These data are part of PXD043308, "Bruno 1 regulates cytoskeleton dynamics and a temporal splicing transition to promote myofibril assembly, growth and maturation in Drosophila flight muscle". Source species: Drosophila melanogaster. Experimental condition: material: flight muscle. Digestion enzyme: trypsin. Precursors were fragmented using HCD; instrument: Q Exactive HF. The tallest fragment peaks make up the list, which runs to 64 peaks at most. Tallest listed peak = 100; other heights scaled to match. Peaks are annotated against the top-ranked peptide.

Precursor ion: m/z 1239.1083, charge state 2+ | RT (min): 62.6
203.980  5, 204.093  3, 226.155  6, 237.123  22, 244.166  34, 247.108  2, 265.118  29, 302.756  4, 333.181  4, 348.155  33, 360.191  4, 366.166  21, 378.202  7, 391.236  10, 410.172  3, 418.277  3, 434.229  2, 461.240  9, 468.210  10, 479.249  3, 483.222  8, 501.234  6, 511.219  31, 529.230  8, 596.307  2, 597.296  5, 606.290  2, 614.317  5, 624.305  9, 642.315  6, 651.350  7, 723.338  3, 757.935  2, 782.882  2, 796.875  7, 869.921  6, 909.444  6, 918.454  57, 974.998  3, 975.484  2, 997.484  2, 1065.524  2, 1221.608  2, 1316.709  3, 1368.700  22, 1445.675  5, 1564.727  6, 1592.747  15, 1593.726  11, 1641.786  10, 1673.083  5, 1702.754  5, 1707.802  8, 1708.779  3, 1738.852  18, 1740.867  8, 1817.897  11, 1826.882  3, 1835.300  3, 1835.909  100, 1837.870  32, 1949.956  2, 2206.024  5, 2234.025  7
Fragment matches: y2+ +PK (244.17) | y3+ +F (391.24) | y5+ +PY (651.35) | y9+ (1065.52) | y10+ +R (1221.61) | y11+ +F (1368.70) | y14+ +GTD (1641.79) | y15+ +P (1738.85) | y15++ (869.92) | y16+ +P (1835.91) | y16++ (918.45) | y17++ +L (975.00) | b2+ +TY (265.12) | b3+ +T (366.17) | b4+ +Y (529.23) | b5+ +L (642.32) | b16+ (1826.88) | b19+ +PYF (2234.03) | y2-H2O+ (226.16) | y16-H2O+ (1817.90) | y16-H2O++ (909.44) | b2-H2O+ (247.11) | b3-H2O+ (348.16) | b4-H2O+ (511.22) | b5-H2O+ (624.31) | a2+ (237.12) | a4+ (501.23) | a5+ (614.32) | internal TYL-H2O (360.19) | internal TYL (378.20) | internal PPGTD (468.21)
Peptide call: TYTYLPPGTDFRPETSPYFPK, 0.99
Modified residues: none | Calculated monoisotopic mass: 2476.1951 Da | Precursor mass error: +2.8 ppm | Share of listed intensity explained: 73% | Bonds covered: 12 of 20 | Residues whose order the peaks leave open: T1-Y2, G8-D10, P13-S16, P17-Y18, P20-K21